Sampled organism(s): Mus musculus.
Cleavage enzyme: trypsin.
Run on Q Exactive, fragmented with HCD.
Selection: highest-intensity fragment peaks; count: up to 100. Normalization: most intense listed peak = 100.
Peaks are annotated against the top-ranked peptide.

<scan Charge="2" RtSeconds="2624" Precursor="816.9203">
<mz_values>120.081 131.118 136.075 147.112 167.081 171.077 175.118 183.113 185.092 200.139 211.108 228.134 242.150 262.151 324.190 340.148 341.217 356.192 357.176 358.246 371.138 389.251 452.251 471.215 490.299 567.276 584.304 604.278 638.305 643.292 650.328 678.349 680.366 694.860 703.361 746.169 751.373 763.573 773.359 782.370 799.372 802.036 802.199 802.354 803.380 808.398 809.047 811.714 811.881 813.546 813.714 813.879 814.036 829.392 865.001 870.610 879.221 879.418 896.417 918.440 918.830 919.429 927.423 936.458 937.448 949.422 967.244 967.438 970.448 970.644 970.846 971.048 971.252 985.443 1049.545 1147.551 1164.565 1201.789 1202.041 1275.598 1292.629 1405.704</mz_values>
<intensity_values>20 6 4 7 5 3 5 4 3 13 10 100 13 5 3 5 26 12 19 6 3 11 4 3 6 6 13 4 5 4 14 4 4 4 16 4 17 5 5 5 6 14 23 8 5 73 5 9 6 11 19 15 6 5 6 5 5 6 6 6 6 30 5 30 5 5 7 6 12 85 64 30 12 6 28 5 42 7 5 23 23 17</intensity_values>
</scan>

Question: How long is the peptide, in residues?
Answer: It contains 13 residues.

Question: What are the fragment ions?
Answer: [(147.112, "y1"), (389.251, "y2"), (490.299, "y3"), (650.328, "y4"), (751.373, "y5"), (808.398, "y6"), (936.458, "y7"), (1049.545, "y8"), (1164.565, "y9"), (1292.629, "y10"), (1405.704, "y11"), (703.361, "y11++"), (228.134, "b2"), (341.217, "b3"), (584.304, "b5"), (918.440, "y7-H2O"), (919.429, "y7-NH3"), (1147.551, "y9-NH3"), (1275.598, "y10-NH3"), (638.305, "y10-NH3++"), (211.108, "b2-NH3"), (324.190, "b3-NH3"), (452.251, "b4-NH3"), (567.276, "b5-NH3"), (680.366, "b6-NH3"), (200.139, "a2"), (242.150, "int LQ"), (356.192, "int NLQ"), (357.176, "int LQD")]

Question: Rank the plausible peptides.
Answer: INLQDLQGTC[+57.0215]TK[+114.0429]K
Certainty: probable

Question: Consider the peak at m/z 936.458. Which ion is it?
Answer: Ion: y7. m/z: 936.458. Corresponds to the last 7 residues (QGTCTKK), charge 1+.

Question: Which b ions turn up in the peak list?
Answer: b2, b3 and b5.